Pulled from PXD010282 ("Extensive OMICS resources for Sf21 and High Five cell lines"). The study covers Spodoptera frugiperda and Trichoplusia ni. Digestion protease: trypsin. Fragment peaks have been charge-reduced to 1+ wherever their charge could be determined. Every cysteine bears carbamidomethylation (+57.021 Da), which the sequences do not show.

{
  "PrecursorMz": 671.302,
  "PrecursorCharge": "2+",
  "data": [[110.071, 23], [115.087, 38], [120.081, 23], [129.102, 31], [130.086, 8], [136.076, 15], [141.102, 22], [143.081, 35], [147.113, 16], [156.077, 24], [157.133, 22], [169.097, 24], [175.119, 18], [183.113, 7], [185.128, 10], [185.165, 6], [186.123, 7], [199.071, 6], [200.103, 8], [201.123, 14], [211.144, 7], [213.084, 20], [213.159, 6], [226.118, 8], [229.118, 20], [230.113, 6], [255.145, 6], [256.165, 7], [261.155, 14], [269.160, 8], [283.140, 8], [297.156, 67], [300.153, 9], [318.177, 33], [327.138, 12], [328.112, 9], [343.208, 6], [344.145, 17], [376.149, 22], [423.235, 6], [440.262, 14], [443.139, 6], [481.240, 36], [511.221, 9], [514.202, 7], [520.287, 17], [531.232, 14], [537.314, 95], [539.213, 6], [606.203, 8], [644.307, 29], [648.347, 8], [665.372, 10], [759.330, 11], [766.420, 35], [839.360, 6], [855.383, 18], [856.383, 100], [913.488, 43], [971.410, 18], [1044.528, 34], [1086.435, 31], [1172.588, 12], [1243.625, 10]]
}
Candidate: AAIDDPDYYGNK
Match confidence: confident
Alternative assignments: none
Calculated mass: 1340.5885 Da
Explained intensity: 41%
Annotated peaks:
| m/z | ion |
|---|---|
| 856.383 | y7 |
| 115.087 | a2 |
| 481.240 | y4 |
| 143.081 | b2 |
| 318.177 | y3 |
| 1086.435 | y9 |
| 129.102 | y1-H2O |
| 644.307 | y5 |
| 376.149 | int PDY |
| 971.410 | y8 |
| 344.145 | int IDD |
| 147.113 | y1 |
| 136.076 | imm. Y |
| 261.155 | y2 |
| 759.330 | y6 |
| 300.153 | int AID |
| 328.112 | int DDP |
| 130.086 | y1-NH3 |
| 256.165 | b3 |
| 539.213 | int PDYY |
| 443.139 | int DDPD |
| 839.360 | y7-NH3 |